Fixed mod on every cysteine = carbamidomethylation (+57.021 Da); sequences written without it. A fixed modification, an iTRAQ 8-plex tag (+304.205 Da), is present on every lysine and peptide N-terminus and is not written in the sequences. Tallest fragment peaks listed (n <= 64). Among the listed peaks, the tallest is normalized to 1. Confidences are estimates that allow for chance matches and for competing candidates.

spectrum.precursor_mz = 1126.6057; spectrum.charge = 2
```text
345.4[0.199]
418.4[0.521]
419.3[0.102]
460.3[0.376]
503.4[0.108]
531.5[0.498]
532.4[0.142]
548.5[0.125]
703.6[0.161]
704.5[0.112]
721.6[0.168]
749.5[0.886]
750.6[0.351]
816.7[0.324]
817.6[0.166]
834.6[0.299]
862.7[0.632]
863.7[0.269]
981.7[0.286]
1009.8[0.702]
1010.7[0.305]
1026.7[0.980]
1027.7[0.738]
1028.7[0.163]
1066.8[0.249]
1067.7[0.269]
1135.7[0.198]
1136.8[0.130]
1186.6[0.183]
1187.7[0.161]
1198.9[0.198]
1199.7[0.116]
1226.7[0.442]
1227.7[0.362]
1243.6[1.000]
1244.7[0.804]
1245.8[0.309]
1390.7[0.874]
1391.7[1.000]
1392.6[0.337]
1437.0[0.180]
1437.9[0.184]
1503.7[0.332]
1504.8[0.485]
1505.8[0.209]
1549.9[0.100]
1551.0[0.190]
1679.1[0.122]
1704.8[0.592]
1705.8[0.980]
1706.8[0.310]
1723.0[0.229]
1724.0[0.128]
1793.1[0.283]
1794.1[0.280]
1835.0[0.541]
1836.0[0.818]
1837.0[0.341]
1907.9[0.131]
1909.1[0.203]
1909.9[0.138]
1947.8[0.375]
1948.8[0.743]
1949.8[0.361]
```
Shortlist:
- LLW(diox)LFGCPLLQDDVAR, high
Chemical formula: C96[13C]7H162N25[15N]O28S
Error: -0.4 ppm
Intensity explained: 61%
Bond coverage: 11 of 15
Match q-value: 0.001
Measured neutral mass: 2251.197 Da
Ions assigned: 345.4 [y_3], 418.4 [b_1], 419.3 [b_1 iso1], 460.3 [y_4], 503.4 [a_2], 531.5 [b_2], 532.4 [b_2 iso1], 703.6 [y_6], 721.6 [a_3], 749.5 [b_3], 750.6 [b_3 iso1], 816.7 [y_7], 817.6 [y_7 iso1], 834.6 [a_4], 862.7 [b_4], 863.7 [b_4 iso1], 981.7 [a_5], 1009.8 [b_5], 1010.7 [b_5 iso1], 1026.7 [y_9], 1027.7 [y_9 iso1], 1066.8 [b_6], 1186.6 [y_10], 1187.7 [y_10 iso1], 1226.7 [b_7], 1227.7 [b_7 iso1], 1243.6 [y_11], 1244.7 [y_11 iso1], 1390.7 [y_12], 1437.0 [b_9], 1437.9 [b_9 iso1], 1503.7 [y_13], 1549.9 [b_10], 1793.1 [b_12], 1794.1 [b_12 iso1], 1835.0 [y_15], 1907.9 [b_13]

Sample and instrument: Species: Rattus rattus. Sample details: material: INS-1E insulinoma cells; strain: INS-1E. Protease for the digest: trypsin. Tandem mass spectra were obtained on LTQ Orbitrap Velos by means of CID fragmentation. MS2 resolution: low (0.5 m/z tolerance).